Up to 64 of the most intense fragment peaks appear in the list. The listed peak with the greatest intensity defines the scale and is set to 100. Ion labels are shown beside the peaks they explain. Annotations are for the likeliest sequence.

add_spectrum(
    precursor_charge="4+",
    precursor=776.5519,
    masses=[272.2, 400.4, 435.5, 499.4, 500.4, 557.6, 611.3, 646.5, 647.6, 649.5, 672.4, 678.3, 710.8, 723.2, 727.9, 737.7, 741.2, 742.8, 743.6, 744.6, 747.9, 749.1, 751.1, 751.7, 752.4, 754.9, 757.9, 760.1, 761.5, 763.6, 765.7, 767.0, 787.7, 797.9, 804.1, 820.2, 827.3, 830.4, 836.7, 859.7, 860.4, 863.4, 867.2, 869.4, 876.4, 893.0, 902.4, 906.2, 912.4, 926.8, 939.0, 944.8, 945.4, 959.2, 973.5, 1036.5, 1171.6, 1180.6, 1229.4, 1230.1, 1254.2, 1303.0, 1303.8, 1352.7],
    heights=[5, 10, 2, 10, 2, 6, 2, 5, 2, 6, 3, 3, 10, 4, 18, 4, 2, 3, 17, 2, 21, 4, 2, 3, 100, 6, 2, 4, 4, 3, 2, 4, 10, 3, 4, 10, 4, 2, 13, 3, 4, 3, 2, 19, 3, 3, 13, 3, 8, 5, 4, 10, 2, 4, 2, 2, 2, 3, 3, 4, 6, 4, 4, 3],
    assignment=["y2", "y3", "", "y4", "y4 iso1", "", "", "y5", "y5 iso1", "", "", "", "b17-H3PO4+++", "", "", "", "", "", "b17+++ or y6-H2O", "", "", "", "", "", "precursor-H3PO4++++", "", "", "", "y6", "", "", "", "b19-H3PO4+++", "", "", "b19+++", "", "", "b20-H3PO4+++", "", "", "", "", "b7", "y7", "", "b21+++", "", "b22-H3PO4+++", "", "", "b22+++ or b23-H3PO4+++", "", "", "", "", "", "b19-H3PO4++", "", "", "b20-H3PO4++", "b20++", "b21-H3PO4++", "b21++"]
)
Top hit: VEFRHEAEDC[Carbamidomethyl]KFS[Phospho]DDS[Phospho]DDDFVQPR
P(correct): 99%
Modifications: carbamidomethylation on C10, phosphorylation on S13 and phosphorylation on S16; Chemical formula: C124H181N35O53P2S; Theoretical neutral mass: 3102.1740 Da; Bond coverage: 7 of 23; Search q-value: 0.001; Source protein: Transcription intermediary factor 1-alpha (Trim24, Q64127); Species: Mus musculus; Observed mass: 3102.178 Da; Residues the ladder does not order: V1-A7, E8-D17, P23-R24

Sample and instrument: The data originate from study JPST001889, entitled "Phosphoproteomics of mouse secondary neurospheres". Biological source: Mus musculus. The study asks whether chitinase-like protein 3 (CHIL3), secreted by endothelial colony-forming cells, acts as a niche factor for neural stem cells. Mouse secondary neurospheres were cultured with recombinant CHIL3 or with control medium plus FGF-2 and EGF for 3 or 7 days, and their phosphoproteomes were compared by label-free nanoLC-MS/MS. Sample details: material: secondary neurospheres (neural stem cells). Protease used: trypsin. Mass spectrometer: LTQ Orbitrap. MS2 resolution: low (0.5 m/z tolerance).